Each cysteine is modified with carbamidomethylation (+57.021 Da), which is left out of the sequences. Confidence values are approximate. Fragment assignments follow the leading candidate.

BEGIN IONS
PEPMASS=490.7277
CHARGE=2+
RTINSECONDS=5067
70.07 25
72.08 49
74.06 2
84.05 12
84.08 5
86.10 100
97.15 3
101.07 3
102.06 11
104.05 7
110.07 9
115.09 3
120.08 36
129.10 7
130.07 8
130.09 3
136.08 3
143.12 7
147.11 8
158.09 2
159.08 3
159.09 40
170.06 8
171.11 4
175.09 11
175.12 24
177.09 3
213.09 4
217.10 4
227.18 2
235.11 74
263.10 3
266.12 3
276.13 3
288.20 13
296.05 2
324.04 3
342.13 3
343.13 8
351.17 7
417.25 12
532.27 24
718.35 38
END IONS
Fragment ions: y1 +R at 175.12; y2 +L at 288.20; y3 +E at 417.25; y4 +D at 532.27; y5 +W at 718.35; b2 +DF at 263.10; y1-NH3 at 158.09; y5-NH3(2+) at 351.17; a2 at 235.11; imm(E-H2O) at 84.05; imm(L/I) at 86.10; imm(E) at 102.06; imm(F) at 120.08; imm(W) at 159.09
Putative peptide: DFWDELR
Estimated confidence: 0.98
PTMs: none
Chemical formula: C45H61N11O14
Calculated monoisotopic mass: 979.4399 Da
Error: +0.9 ppm
Matched intensity: 66%
Backbone bonds with an ion: 5 of 6
Organism: Paracoccus denitrificans

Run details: Sample organism: Paracoccus denitrificans PD1222. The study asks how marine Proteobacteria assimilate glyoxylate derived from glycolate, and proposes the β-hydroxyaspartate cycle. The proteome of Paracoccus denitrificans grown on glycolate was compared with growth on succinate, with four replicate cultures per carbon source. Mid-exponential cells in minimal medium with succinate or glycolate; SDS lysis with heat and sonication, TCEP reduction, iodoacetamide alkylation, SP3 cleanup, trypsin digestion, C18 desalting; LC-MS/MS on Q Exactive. Sample conditions: strain: PD1222; material: cells; time: mid-exponential phase; extract: SDS lysate, tryptic peptides (SP3). Proteins were cut into peptides with trypsin. Mass spectrometer: Q Exactive.